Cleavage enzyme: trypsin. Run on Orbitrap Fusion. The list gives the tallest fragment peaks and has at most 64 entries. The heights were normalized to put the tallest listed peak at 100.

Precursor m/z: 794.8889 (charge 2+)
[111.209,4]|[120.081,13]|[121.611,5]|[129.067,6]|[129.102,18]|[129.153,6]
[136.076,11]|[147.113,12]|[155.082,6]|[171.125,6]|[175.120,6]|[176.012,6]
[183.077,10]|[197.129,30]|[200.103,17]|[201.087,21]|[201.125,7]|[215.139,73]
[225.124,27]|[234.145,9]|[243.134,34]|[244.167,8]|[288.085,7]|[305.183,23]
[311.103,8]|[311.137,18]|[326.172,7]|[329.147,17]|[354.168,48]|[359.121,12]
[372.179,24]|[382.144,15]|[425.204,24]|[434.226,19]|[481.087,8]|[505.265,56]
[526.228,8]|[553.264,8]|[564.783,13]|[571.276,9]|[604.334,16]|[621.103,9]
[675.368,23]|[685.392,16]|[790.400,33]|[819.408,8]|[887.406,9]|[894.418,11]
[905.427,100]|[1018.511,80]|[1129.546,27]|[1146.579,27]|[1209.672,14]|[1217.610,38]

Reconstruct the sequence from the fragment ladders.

The precursor's neutral mass is 1587.763 Da, given m/z 794.8889 and charge 2+.

y-ion ladder, read starting at the C-terminus, from H2O plus a proton (19.018):
y1 147.113: +128.095 = K
y2 234.145: +87.032 = S
y3 305.183: +71.038 = A
y4 434.226: +129.043 = E
y5 505.265: +71.039 = A
y6 604.334: +99.069 = V
y7 675.368: +71.034 = A
y8 790.400: +115.032 = D
y9 905.427: +115.027 = D
y10 1018.511: +113.084 = L/I
y11 1146.579: +128.068 = Q
y12 1217.610: +71.031 = A
Remaining mass between the last y ion and MH+: 371.16 = unidentified residues

Starting from a proton (1.007), the b series reads from the N-terminus:
b2 243.134: +242.127 = a gap that could be E + L/I, or K + N
b3 372.179: +129.045 = E
b5 571.276: +199.097 = a gap that could be A + Q

Reading, N- to C-terminus: {242.127}EAQLDDAVAEASK (unresolved stretches are given as masses). Leu and Ile weigh the same, so both are written L.

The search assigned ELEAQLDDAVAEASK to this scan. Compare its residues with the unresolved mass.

EL accounts for the 242.127 gap (calc. 242.127).
Its calculated mass is 1587.763 Da, and the precursor gives 1587.763.

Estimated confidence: 99%
Annotated peaks:
* 129.102 = y_1-H2O
* 147.113 = y_1
* 183.077 = internal EA-H2O
* 200.103 = internal AQ
* 201.087 = internal EA
* 215.139 = a_2
* 225.124 = b_2-H2O
* 234.145 = y_2
* 243.134 = b_2
* 305.183 = y_3
* 311.137 = internal EAQ-H2O
* 329.147 = internal EAQ
* 354.168 = b_3-H2O
* 372.179 = b_3
* 425.204 = b_4-H2O
* 434.226 = y_4
* 505.265 = y_5
* 553.264 = b_5-H2O
* 564.783 = y_11-H2O++
* 571.276 = b_5
* 604.334 = y_6
* 675.368 = y_7
* 790.400 = y_8
* 887.406 = y_9-H2O
* 905.427 = y_9
* 1018.511 = y_10
* 1129.546 = y_11-NH3
* 1146.579 = y_11
* 1217.610 = y_12